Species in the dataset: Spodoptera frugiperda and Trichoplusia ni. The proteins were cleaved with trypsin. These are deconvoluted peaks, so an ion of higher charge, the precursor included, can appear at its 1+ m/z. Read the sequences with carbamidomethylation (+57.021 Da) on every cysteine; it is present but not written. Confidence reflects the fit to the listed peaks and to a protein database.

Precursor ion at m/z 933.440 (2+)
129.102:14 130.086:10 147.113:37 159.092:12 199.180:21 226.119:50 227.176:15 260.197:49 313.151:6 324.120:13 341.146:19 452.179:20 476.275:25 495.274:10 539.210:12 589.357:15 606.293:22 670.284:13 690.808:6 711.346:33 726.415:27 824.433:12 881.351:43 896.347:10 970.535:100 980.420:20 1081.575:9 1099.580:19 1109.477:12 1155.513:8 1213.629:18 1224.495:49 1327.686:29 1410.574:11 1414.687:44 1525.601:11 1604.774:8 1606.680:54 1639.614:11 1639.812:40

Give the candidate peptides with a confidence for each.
{"[Gln->pyro-Glu]-QDPQSNNEPFHLTDIK": "99%"}

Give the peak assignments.
147.113 [y1]; 260.197 [y2]; 476.275 [y4]; 589.357 [y5]; 726.415 [y6]; 970.535 [y8]; 1099.580 [y9]; 1213.629 [y10]; 1414.687 [y12]; 1639.812 [y14]; 324.120 [b3]; 452.179 [b4]; 539.210 [b5]; 896.347 [b8]; 1606.680 [b14]; 129.102 [y1-H2O]; 130.086 [y1-NH3]; 1081.575 [y9-H2O]; 226.119 [internal PQ]; 313.151 [internal PQS]; 341.146 [internal DPQ]; 495.274 [internal PFHL]; 670.284 [internal PQSNNE]; 711.346 [internal PFHLTD]

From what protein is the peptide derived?
Lysosomal dipeptide transporter MFSD1 (LOC113493489, A0A7E5VG79, Trichoplusia ni), residues 230 to 245.